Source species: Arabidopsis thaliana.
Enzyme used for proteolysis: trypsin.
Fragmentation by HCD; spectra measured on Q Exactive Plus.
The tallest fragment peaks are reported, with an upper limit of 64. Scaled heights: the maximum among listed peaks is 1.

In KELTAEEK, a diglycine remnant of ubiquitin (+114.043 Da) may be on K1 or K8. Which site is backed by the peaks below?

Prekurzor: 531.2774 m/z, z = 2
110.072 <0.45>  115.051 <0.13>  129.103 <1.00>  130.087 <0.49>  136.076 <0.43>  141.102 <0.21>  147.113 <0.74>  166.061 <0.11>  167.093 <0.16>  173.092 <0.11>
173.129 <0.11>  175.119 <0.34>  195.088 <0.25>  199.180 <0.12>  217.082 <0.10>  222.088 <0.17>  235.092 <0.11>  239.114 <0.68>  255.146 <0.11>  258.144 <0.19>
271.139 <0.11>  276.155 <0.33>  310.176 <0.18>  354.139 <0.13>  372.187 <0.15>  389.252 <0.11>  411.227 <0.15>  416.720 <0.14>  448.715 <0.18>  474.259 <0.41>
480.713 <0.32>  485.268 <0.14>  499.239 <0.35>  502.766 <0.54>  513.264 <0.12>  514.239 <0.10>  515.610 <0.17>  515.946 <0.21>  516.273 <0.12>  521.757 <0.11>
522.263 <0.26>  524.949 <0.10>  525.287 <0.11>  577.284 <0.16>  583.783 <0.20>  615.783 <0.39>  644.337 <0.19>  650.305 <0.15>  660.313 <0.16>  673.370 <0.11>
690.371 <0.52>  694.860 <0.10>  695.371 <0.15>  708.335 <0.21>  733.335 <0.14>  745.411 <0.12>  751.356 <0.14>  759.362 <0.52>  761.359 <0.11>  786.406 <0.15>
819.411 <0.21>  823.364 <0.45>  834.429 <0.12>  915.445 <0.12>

Compatible with y(1) at 147.113, y(2) at 276.155 and y(6) at 690.371: K1. Not compatible: K8. So it is K1: K(gg)ELTAEEK.

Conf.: almost certain, 98%
Annotated peaks:
129.103: y(1)-H2O
130.087: y(1)-NH3
147.113: y(1)
258.144: y(2)-H2O
276.155: y(2)
372.187: b(2)
485.268: b(3)
577.284: y(5)
690.371: y(6)
786.406: b(6)
819.411: y(7)
915.445: b(7)